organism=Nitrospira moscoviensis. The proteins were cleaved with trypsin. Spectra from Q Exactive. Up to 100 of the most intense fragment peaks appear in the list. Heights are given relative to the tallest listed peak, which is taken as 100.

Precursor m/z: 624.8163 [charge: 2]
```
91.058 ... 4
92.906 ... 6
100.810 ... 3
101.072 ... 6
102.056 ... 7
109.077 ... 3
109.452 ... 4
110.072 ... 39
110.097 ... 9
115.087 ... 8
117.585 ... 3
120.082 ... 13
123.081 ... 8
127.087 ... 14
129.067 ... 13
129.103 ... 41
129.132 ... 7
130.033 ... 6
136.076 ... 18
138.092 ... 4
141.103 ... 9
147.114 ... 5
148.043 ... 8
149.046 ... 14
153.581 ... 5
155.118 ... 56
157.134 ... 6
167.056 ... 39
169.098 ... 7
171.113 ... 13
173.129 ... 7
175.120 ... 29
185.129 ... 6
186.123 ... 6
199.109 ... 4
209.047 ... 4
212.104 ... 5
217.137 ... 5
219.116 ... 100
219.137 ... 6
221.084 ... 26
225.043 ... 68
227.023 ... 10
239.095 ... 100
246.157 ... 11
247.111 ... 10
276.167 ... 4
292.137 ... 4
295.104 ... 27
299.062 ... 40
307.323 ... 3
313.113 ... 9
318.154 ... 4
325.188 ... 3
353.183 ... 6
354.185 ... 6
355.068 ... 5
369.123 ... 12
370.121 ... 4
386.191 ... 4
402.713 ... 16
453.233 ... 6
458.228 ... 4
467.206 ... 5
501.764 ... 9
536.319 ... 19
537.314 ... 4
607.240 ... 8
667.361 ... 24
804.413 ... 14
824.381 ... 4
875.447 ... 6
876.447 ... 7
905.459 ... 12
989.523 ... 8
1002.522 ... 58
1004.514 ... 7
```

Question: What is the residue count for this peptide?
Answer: Residues: 10.

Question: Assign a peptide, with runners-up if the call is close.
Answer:
#1 M(+15.99)VPTHMFLTR, 0.99

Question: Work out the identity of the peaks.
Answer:
  110.072 Imm-H
  120.082 Imm-F
  175.120 y1
  219.116 a2
  247.111 b2
  276.167 y2
  402.713 y6(2+)
  453.233 y7(2+)
  467.206 int. PTHM
  501.764 y8(2+)
  536.319 y4
  667.361 y5
  804.413 y6
  905.459 y7
  1002.522 y8